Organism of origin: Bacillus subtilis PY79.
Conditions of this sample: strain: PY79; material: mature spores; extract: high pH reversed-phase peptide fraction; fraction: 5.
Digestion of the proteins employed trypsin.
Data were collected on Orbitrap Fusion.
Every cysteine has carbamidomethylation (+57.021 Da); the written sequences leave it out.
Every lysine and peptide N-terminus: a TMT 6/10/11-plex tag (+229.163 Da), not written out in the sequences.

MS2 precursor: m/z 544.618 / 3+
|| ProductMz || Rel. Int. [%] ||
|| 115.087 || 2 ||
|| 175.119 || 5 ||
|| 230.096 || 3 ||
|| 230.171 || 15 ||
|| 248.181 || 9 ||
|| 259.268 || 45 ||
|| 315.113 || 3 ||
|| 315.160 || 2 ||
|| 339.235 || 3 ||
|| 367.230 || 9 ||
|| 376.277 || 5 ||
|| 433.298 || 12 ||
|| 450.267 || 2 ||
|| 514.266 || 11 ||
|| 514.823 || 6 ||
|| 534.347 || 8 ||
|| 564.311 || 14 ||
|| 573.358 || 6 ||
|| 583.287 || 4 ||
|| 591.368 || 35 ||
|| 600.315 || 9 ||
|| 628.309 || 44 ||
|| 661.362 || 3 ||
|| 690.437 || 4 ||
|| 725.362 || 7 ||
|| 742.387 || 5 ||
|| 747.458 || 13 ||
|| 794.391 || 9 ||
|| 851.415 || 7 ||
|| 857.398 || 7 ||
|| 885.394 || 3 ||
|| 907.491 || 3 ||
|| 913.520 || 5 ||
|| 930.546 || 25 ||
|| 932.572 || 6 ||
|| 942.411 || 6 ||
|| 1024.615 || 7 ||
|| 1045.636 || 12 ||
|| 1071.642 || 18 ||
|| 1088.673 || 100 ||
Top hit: HM[+15.9949]NPCGVGTGK
Confidence: 99%
Alternatives: none found
Chemical formula: C62[13C]8H116N18[15N]2O20S2
Matched intensity: 45%
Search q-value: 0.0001
Species: Bacillus subtilis
Matched peaks: 376.28 is y1 +K | 433.30 is y2 +G | 534.35 is y3 +T | 591.37 is y4 +G | 690.44 is y5 +V | 747.46 is y6 +G | 907.49 is y7 +C | 367.23 is b1 +H | 514.27 is b2 +M[+15.9949] | 628.31 is b3 +N | 725.36 is b4 +P | 885.39 is b5 +C | 942.41 is b6 +G | 573.36 is y4-H2O | 450.27 is b2-CH4SO | 564.31 is b3-CH4SO | 661.36 is b4-CH4SO | 339.24 is a1 | 600.32 is a3 | 857.40 is a5 | 315.11 is int PCG | 230.17 is tag ion